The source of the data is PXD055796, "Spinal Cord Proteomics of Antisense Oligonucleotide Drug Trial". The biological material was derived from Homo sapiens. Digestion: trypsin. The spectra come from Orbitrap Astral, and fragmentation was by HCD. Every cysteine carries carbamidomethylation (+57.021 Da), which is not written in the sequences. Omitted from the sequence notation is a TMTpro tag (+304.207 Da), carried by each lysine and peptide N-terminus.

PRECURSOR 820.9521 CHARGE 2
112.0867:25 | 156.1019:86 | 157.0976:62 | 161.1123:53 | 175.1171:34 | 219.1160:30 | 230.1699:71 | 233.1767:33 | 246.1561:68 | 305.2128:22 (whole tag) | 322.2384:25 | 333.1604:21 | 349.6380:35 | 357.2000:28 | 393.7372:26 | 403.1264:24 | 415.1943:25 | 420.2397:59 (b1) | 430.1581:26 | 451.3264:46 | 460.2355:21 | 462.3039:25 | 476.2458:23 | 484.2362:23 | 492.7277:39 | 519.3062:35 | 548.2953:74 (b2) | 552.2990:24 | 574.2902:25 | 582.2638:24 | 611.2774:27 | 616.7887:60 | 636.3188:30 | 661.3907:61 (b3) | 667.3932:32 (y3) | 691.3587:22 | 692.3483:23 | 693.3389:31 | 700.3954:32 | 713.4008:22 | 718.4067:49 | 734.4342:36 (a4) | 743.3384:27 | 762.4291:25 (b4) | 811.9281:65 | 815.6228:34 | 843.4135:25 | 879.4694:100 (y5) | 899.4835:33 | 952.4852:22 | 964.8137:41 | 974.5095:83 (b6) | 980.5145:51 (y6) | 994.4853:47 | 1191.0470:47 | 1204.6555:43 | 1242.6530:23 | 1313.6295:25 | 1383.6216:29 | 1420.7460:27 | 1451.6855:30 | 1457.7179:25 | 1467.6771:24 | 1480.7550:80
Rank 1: DQLTPDESK (confidence 0.99)
Calculated mass: 1639.8914 Da
Mass error: -1.1 ppm
Share of listed intensity explained: 22%
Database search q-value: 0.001
Protein match: Reticulocalbin-1 (RCN1, Q15293)
Organism: Homo sapiens
Measured neutral mass: 1639.890 Da
Order not shown by the fragments: P5-D6, E7-K9